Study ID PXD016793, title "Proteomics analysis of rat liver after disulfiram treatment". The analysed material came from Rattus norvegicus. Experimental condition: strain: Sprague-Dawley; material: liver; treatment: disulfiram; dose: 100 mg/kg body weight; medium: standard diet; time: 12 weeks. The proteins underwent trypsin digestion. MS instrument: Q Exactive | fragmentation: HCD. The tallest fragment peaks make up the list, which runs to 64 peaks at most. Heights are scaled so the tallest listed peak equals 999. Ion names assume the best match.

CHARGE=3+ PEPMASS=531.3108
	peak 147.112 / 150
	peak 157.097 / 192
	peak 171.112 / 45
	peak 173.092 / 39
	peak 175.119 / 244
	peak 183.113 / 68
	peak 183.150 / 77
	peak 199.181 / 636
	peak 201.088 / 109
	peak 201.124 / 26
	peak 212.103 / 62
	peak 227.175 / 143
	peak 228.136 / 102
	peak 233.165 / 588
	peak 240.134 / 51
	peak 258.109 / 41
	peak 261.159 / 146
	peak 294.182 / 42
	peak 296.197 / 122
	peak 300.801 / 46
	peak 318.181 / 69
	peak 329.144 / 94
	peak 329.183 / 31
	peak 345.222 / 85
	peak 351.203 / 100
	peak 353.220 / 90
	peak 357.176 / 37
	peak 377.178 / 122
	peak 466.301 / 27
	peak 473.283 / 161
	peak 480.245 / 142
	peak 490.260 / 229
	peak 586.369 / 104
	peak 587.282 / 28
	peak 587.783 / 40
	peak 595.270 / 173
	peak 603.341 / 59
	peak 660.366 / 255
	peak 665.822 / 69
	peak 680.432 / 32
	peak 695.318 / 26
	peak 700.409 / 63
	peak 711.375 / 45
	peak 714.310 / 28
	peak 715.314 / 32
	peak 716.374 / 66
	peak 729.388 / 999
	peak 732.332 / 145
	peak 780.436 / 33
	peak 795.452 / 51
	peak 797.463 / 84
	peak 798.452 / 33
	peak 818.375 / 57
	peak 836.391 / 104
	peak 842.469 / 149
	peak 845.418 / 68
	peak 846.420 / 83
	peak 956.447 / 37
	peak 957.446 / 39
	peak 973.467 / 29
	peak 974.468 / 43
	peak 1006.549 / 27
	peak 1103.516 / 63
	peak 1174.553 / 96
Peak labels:
- 175.119: y1 +R
- 345.222: y3 +AV
- 473.283: y4 +Q
- 586.369: y5 +I
- 700.409: y6 +N
- 797.463: y7 +P
- 680.432: b6
- 795.452: b7 +D
- 1006.549: b9 +PN
- 780.436: y7-NH3
- 183.150: a2
Top hit: PLKLEVDPNIQAVR (confidence 90%)
Mass error: +0.8 ppm
Matched intensity: 13%
Bonds covered: 7 of 13
Observed mass: 1590.911 Da
Residues the ladder does not order: P1-V6, A12-V13